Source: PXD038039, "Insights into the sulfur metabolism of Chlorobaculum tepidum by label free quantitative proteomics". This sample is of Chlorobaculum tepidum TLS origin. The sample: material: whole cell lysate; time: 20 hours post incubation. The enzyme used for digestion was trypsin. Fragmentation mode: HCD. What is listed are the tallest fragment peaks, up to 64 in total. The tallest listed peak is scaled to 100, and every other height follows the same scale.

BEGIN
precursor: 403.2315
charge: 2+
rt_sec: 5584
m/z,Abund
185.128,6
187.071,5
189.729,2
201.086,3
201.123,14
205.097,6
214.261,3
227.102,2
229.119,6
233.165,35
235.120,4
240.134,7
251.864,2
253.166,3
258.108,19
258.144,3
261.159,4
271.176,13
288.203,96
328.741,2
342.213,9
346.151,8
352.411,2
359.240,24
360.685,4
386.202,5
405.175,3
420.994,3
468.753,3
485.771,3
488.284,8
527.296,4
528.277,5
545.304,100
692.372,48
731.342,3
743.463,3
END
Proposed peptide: LFGEALR
ID confidence: 0.99
PTMs: none; Explained intensity: 82%; Bond coverage: 5 of 6; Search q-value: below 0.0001; Species: Chlorobaculum tepidum; Order taken from the database: L6-R7
Fragment annotation: 185.128 is int. AL | 187.071 is int. GE | 201.086 is int. EA | 205.097 is int. FG | 233.165 is a2 | 258.108 is int. GEA | 261.159 is b2 | 271.176 is y2-17 | 288.203 is y2 | 342.213 is y3-17 | 359.240 is y3 | 405.175 is int. FGEA | 488.284 is y4 | 527.296 is y5-18 | 528.277 is y5-17 | 545.304 is y5 | 692.372 is y6